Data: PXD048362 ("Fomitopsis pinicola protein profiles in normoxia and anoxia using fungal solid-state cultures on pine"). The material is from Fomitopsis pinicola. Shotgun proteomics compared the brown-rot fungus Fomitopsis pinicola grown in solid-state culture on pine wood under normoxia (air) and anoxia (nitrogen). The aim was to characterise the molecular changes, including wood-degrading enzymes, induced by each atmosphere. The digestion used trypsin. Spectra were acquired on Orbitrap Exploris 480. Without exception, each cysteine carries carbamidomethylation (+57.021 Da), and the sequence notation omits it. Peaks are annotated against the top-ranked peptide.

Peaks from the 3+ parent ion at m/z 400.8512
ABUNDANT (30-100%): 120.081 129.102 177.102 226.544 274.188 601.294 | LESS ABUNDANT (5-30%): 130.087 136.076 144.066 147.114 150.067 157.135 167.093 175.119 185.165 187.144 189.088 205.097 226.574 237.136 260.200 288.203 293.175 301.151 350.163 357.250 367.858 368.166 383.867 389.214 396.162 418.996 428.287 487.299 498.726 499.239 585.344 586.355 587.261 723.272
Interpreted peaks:
120.08	immonium F
175.12	y1
177.10	a2
205.10	b2
274.19	y2
301.15	y5++
389.21	y3
498.73	y10++
601.29	y5
Candidate peptides:
1. GFGGSGHPDDVR, probability 90%
Modified residues: none | Chemical formula: C50H73N17O18 | Calculated mass: 1199.5319 Da | Mass error: -0.1 ppm | Explained intensity: 52% | Bonds covered: 5 of 11 | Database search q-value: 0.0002 | Source protein: AB hydrolase-1 domain-containing protein (FOMPIDRAFT_1050327, S8E3P9) | Location: 103-114 | Order taken from the database: G1-F2, G3-H7, P8-D9